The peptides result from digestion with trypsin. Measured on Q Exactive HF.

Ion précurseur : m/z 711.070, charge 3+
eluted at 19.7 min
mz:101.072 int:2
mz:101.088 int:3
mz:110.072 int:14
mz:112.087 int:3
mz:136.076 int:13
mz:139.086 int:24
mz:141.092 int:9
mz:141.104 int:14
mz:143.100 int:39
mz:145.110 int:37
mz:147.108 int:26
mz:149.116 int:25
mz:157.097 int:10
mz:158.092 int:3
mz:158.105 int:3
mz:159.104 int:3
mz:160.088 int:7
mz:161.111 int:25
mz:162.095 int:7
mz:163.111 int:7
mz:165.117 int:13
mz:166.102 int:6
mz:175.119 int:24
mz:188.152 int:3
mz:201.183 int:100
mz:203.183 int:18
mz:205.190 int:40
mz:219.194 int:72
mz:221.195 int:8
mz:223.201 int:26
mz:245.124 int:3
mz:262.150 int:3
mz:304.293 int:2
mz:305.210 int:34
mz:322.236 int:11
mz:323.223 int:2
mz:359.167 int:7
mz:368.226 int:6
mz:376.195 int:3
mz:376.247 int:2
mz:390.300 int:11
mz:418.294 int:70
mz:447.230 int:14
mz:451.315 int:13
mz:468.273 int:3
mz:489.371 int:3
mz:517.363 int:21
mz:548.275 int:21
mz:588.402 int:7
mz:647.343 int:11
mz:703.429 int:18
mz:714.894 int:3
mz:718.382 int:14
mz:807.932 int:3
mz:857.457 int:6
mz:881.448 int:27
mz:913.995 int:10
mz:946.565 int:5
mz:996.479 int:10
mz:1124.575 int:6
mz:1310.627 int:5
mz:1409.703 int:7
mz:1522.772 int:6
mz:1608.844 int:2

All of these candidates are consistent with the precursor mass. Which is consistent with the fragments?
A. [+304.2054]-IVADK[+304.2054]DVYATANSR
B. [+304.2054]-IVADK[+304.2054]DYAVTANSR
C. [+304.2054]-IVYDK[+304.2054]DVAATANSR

Option B. Matched fragment ions of the b and y series: 14 for A, 16 for B and 9 for C.

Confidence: firm
Annotation: 112.087 immonium R-NH3 | 136.076 immonium Y | 158.092 y_1-NH3 | 175.119 y_1 | 245.124 y_2-NH3 | 262.150 y_2 | 305.210 cleaved tag | 359.167 y_3-NH3 | 376.195 y_3 | 390.300 a_1 | 418.294 b_1 | 447.230 y_4 | 489.371 a_2 | 517.363 b_2 | 548.275 y_5 | 588.402 b_3 | 647.343 y_6 | 703.429 b_4 | 714.894 y_10²⁺ | 718.382 y_7 | 807.932 y_12²⁺ | 857.457 y_13²⁺ | 881.448 y_8 | 996.479 y_9